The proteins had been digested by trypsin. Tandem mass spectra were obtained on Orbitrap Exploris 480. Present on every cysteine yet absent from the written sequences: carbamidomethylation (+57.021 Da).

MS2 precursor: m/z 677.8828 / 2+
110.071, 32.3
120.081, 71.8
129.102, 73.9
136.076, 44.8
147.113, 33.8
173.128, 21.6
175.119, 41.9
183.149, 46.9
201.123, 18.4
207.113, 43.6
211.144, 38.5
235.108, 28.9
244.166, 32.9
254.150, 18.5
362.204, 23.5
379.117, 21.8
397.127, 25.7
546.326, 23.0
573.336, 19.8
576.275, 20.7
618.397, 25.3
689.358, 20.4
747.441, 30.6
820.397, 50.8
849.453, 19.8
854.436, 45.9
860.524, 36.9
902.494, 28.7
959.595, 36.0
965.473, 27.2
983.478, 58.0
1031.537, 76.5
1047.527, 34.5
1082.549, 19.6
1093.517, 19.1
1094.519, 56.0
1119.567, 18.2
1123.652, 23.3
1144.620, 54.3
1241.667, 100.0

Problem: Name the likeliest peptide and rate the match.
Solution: LPLEENIALTNK
Match confidence: 99%

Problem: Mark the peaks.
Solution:
- y1-18, 129.10
- y1, 147.11
- a2, 183.15
- b2, 211.14
- y3, 362.20
- y5, 546.33
- y8, 902.49
- y9, 1031.54
- y10, 1144.62
- y11, 1241.67

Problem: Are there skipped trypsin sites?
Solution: Zero.

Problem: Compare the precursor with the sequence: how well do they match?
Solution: Expected m/z 677.8825; deviation +0.5 ppm.

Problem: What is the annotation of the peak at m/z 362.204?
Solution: m/z 362.204 is assigned as y3, that is, the last 3 residues (TNK), charge 1+.

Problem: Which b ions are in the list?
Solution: b2.